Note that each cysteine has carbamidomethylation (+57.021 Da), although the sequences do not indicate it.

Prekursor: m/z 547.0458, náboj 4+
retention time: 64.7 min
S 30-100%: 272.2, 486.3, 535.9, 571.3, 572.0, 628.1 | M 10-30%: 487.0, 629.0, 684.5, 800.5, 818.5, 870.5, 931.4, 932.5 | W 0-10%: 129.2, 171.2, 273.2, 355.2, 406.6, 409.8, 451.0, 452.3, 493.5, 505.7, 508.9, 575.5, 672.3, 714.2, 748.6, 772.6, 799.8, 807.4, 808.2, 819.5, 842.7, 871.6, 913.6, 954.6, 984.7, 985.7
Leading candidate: MKEIGMGALLAVAQGSAREPR
Match confidence: almost certain
Alternative assignments: -
Formula: C92H161N29O28S2
Theoretical neutral mass: 2184.1507 Da
Precursor mass error: +1.5 ppm
Matched intensity: 68%
Backbone bonds with an ion: 9 of 20
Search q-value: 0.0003
From protein: Probable cytosol aminopeptidase (pepA, A9VXD6)
Protein's organism: Methylorubrum extorquens
Observed mass: 2184.154 Da
Stretches of unproven order: M1-I4, G5-M6, G7-A8, A13-Q14, G15-E19, P20-R21
Peak labels: 272.2 y2; 772.6 y7; 486.3 y9++; 535.9 y10++; 571.3 y11++; 628.1 y12++; 684.5 y13++; 748.6 y15++; 842.7 y17++; 818.5 b8; 409.8 b8++; 931.4 b9; 672.3 b6-H2O; 800.5 b8-H2O; 913.6 b9-H2O; 451.0 y8++ or y13-H2O+++; 819.5 b8 M+1; 932.5 b9 M+1

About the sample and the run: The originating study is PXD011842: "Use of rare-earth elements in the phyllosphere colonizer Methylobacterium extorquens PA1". Species sampled: Methylorubrum extorquens PA1. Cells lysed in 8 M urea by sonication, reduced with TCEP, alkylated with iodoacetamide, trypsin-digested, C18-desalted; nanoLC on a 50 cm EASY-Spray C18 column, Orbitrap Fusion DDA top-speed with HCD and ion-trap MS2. The protein sample was treated with trypsin for digestion. Mass spectrometer Orbitrap Fusion, fragmentation HCD. Fragments were measured at unit resolution, so match them within 0.5 m/z.